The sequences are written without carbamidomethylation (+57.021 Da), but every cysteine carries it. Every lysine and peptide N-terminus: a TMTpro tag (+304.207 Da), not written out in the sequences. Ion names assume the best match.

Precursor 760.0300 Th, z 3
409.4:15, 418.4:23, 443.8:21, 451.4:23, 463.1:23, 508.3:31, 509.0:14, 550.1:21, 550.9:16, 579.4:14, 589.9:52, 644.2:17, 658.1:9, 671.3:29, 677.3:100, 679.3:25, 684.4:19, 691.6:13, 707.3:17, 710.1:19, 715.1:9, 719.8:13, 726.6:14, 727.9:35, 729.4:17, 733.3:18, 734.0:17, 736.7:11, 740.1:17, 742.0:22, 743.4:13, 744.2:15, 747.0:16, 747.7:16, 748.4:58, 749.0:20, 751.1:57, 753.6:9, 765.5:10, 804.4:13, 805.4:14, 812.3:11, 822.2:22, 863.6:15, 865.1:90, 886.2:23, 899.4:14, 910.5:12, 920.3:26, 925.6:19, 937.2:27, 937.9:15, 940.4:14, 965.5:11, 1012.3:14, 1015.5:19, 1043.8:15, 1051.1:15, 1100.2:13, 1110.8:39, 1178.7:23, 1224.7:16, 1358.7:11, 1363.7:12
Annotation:
- y4, 463.1
- y5 +S, 550.1
- y8 +GNT, 822.2
- y9 +D, 937.2
- y10 +Y, 1100.2
- y10^2, 550.9
- b1 +L, 418.4
- b3 +PE, 644.2
- b6 +IEE, 1015.5
- b6^2, 508.3
- b7^2 +Y, 589.9
- b8^2 +Y, 671.3
- b12^2, 865.1
- b10-H2O^2, 748.4
Call: LPEIEEYYDGNTSSNSR
Reliability: 0.99
Modifications: only the fixed ones
Monoisotopic mass: 2277.0722 Da
Precursor error: -1.8 ppm
Share of listed intensity explained: 32%
Bond coverage: 8 of 16
Protein match: ATP-dependent RNA helicase DDX50 (DDX50, Q9BQ39)
Location: 661-677
Taxon: Homo sapiens
Measured neutral mass: 2277.068 Da

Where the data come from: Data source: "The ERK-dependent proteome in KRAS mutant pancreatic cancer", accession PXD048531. organism=Homo sapiens. The study maps ERK-dependent protein and phosphosite changes in KRAS mutant pancreatic cancer cell lines treated with the selective ERK1/2 inhibitor SCH772984 or DMSO for 1 and 24 h. Each cell line forms one TMTpro 16-plex set (quadruplicates per condition and time), fractionated by high-pH reversed phase and analysed for global proteome and Fe-NTA/TiO2-enriched phosphoproteome. The sample: material: cultured cells; health: pancreatic ductal adenocarcinoma (KRAS mutant); extract: total peptides (global proteome); multiplexed conditions: SCH772984 1 uM vs vehicle (DMSO), 1 h and 24 h; fraction: 8. The digesting enzyme was trypsin. Peptides were fragmented with CID and the spectra were recorded on Orbitrap Fusion Lumos. MS2 resolution: low (0.5 m/z tolerance).